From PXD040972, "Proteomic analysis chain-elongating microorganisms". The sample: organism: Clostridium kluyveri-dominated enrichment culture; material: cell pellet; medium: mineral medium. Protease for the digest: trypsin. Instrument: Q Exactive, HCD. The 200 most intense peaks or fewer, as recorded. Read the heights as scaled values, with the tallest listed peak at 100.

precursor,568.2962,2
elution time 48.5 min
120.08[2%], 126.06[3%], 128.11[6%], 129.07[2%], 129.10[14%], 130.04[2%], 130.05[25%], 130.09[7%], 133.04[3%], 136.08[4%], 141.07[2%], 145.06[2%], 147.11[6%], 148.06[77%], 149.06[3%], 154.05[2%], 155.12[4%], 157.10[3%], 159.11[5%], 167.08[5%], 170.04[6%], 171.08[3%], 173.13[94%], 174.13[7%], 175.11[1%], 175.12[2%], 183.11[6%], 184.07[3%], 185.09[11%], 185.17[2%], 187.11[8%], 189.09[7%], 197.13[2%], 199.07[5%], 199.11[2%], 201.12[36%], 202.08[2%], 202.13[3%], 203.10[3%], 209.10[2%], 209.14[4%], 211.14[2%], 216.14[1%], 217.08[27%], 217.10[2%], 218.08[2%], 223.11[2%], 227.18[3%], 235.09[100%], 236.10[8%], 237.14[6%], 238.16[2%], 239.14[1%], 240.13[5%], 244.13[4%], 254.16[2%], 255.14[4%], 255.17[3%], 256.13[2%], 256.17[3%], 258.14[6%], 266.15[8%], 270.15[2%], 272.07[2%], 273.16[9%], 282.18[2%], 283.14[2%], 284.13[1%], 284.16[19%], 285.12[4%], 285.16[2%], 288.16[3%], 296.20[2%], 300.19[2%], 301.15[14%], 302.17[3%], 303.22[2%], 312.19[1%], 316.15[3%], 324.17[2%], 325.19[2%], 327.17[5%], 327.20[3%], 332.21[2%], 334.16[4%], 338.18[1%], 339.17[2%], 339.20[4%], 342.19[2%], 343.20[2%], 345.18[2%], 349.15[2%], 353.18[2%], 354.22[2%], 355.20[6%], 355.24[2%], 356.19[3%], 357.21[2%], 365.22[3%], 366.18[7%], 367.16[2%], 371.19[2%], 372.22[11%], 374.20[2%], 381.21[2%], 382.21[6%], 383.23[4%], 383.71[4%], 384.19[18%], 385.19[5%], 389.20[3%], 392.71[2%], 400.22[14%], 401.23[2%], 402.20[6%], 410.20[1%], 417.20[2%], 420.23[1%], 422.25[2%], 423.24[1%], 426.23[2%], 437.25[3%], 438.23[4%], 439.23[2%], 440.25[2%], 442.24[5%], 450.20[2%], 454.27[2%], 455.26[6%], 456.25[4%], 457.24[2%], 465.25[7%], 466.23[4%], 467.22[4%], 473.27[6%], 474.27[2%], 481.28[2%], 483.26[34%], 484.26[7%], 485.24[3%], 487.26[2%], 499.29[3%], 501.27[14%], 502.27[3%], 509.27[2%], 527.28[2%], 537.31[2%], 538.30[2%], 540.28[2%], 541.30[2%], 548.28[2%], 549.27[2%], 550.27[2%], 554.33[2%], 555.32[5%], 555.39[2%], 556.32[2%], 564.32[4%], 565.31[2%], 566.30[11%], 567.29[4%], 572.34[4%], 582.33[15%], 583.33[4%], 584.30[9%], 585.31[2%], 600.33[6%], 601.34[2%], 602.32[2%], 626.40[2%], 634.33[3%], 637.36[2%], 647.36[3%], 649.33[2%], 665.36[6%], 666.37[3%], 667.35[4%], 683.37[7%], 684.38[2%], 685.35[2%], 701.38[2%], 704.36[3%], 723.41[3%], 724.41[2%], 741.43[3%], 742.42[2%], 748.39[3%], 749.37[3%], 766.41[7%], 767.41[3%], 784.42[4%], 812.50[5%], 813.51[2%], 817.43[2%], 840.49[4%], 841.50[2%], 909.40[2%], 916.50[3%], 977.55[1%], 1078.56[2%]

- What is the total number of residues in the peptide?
  12 residues.

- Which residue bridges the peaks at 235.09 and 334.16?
  The match is valine (V): gap 99.07, residue mass 99.07.

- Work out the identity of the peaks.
  148.06 [y_1 +E], 235.09 [y_2 +S], 334.16 [y_3 +V], 201.12 [b_2 +TV], 258.14 [b_3 +G], 345.18 [b_4 +S], 402.20 [b_5 +G], 501.27 [b_6 +V], 600.33 [b_7 +V], 701.38 [b_8 +T], 130.05 [y_1-H2O], 217.08 [y_2-H2O], 316.15 [y_3-H2O], 417.20 [y_4-H2O], 183.11 [b_2-H2O], 240.13 [b_3-H2O], 327.17 [b_4-H2O], 384.19 [b_5-H2O], 483.26 [b_6-H2O], 582.33 [b_7-H2O], 683.37 [b_8-H2O], 784.42 [b_9-H2O], 173.13 [a_2], 374.20 [a_5], 473.27 [a_6], 572.34 [a_7], 129.10 [int(VG-CO)], 145.06 [int(GS)], 157.10 [int(VG)], 159.11 [int(VS-CO)], 175.11 [int(TT-CO)], 184.07 [int(GSG-H2O)], 185.09 [int(TT-H2O)], 187.11 [int(VS)], 202.08 [int(GSG)], 203.10 [int(TT)], 244.13 [int(VGS)], 256.17 [int(GVV)], 270.15 [int(TVS-H2O)], 282.18 [int(VVT-H2O)], 284.16 [int(VTT-H2O)], 288.16 [int(TVS)], 300.19 [int(VVT)], 301.15 [int(VGSG)], 302.17 [int(VTT)], 343.20 [int(SGVV)], 357.21 [int(GVVT)], 389.20 [int(TTVS)], 149.06 [y_1 13C], 174.13 [a_2 13C], 202.13 [b_2 13C], 218.08 [y_2-H2O 13C], 236.10 [y_2 13C], 285.16 [int(VTT-H2O) 13C], 385.19 [b_5-H2O 13C], 474.27 [a_6 13C], 484.26 [b_6-H2O 13C], 502.27 [b_6 13C], 583.33 [b_7-H2O 13C], 684.38 [b_8-H2O 13C]

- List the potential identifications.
  TVGSGVVTTVSE
Confidence in the match: 99%

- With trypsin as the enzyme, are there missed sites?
  None present.